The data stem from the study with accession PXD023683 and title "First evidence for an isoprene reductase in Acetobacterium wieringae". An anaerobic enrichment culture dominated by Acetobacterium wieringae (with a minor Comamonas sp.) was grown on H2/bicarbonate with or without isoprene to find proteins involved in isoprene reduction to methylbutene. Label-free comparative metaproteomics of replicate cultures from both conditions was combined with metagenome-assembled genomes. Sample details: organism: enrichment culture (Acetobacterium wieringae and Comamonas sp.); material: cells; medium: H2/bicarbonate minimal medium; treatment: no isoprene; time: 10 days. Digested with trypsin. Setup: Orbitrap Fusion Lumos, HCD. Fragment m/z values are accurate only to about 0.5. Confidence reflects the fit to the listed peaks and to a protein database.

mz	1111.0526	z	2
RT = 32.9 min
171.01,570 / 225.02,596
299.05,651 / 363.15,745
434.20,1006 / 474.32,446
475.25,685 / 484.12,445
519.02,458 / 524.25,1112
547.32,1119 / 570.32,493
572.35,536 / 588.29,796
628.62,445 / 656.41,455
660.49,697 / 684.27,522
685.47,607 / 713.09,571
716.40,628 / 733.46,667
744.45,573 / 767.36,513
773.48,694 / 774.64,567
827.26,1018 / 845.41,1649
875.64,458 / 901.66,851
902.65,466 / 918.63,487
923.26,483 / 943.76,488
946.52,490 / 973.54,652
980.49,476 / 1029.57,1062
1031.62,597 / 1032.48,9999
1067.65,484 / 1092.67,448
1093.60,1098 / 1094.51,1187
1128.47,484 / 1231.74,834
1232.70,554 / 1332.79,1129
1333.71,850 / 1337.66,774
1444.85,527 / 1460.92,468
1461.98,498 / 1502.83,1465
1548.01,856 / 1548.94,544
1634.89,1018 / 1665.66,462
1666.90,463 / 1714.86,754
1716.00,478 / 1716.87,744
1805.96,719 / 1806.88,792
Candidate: GSVTAGNSSQTSDGAGALILASEK
Conf.: almost certain, 99%
Alternatives: none close
Monoisotopic mass: 2220.0870 Da | Error: +1.6 ppm | Explained intensity: 32% | Neutral mass: 2220.091 Da | Order taken from the database: G1-A5, G6-N7, S12-D13, G14-A15, G16-A17, S22-K24
Ion assignments: 363.15 [y3+] | 434.20 [y4+] | 547.32 [y5+] | 660.49 [y6+] | 773.48 [y7+] | 901.66 [y9+] | 1029.57 [y11+] | 1231.74 [y13+] | 1332.79 [y14+] | 1460.92 [y15+] | 1548.01 [y16+] | 1634.89 [y17+] | 1805.96 [y19+] | 570.32 [b7-NH3+] | 656.41 [b8-H2O+] | 744.45 [b9-NH3+] | 973.54 [b11-NH3+] | 733.46 [a9+] | 902.65 [y9+ isotope] | 1333.71 [y14+ isotope] | 1461.98 [y15+ isotope] | 1548.94 [y16+ isotope] | 1806.88 [y19+ isotope]